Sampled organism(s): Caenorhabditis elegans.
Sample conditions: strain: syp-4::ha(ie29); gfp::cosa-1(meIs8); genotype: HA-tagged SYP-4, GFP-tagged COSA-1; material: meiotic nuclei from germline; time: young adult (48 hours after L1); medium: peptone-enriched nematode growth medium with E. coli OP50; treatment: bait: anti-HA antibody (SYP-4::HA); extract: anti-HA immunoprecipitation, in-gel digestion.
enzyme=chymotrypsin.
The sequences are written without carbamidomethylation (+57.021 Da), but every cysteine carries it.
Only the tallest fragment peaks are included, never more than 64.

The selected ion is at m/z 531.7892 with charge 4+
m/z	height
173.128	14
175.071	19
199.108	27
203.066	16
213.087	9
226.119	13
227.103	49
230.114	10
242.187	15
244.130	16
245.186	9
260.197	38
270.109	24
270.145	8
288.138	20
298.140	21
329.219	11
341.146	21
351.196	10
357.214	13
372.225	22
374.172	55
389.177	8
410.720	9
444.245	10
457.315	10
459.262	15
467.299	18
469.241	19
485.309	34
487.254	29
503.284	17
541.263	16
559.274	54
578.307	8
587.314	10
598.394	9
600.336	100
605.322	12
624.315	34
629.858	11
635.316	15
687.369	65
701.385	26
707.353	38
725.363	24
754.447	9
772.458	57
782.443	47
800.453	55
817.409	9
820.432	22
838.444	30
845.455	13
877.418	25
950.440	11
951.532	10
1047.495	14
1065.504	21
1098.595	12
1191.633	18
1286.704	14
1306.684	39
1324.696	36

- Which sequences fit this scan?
  DSLKDKIPEFIHTPDGAKL (0.99)

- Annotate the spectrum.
    175.071 a2+
  199.108 int TP
  203.066 b2+
  213.087 int PD
  227.103 int PE
  242.187 y2-H2O+
  244.130 int KD
  260.197 y2+
  270.109 int PDG
  298.140 b3-H2O+
  329.219 int SLK
  341.146 int PDGA
  351.196 y7++
  357.214 int LKD
  372.225 int KDK
  374.172 int PEF
  410.720 y8-H2O++
  444.245 b4+
  469.241 int PDGAK
  485.309 int LKDK
  487.254 int IPEF
  503.284 y5+
  541.263 b5-H2O+
  559.274 b5+
  578.307 b10-H2O++
  587.314 b10++
  600.336 y6+
  605.322 y11-H2O++
  624.315 int PEFIH
  687.369 b6+
  701.385 y7+
  725.363 int PEFIHT
  772.458 a7+
  782.443 b7-H2O+
  800.453 b7+
  820.432 y8-H2O+
  838.444 y8+
  951.532 y9+
  1098.595 y10+
  1286.704 b11+
  1306.684 y12-H2O+
  1324.696 y12+